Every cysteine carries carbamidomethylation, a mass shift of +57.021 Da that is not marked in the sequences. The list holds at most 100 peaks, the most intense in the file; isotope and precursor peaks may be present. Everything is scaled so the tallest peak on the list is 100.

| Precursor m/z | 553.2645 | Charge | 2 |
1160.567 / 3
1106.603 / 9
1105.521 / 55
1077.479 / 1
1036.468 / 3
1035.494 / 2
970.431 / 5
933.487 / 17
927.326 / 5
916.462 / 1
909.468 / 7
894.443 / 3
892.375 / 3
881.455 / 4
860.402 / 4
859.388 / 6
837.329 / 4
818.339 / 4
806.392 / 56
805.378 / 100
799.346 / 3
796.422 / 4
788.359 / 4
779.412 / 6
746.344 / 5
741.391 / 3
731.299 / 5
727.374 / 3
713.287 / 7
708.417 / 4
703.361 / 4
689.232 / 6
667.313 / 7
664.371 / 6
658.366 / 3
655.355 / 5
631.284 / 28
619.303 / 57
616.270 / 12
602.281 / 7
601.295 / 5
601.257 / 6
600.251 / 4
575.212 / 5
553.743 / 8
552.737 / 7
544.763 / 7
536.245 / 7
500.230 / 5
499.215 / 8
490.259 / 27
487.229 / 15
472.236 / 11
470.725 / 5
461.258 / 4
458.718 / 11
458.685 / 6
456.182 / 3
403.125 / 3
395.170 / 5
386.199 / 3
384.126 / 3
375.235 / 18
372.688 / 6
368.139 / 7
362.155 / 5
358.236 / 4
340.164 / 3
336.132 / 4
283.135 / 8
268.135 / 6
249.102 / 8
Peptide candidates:
1) GDKWEDLSR: high
PTMs: none | Molecular formula: C47H72N14O17 | Share of listed intensity explained: 48% | Measured neutral mass: 1104.514 Da
Fragment ions: 283.135 -> b3-H2O | 375.235 -> y3 | 487.229 -> b4 | 490.259 -> y4 | 601.295 -> y5-H2O | 602.281 -> y5-NH3 | 616.270 -> b5 | 619.303 -> y5 | 713.287 -> b6-H2O | 731.299 -> b6 | 788.359 -> y6-NH3 | 805.378 -> y6 | 916.462 -> y7-NH3 | 933.487 -> y7 | 1105.521 -> precursor

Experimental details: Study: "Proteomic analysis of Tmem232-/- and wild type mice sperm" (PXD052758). The sample material stems from Mus musculus. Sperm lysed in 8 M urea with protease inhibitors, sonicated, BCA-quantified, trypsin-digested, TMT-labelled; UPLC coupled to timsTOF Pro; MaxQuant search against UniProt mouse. Recorded for this sample: material: sperm from caudal epididymis; time: 8 weeks old; multiplexed genotypes: Tmem232 knockout and wild type. Peptides were generated by digestion with trypsin. Data acquired on timsTOF Pro. Multiply charged fragments may be listed at their singly charged m/z, since the data were charge-deconvoluted.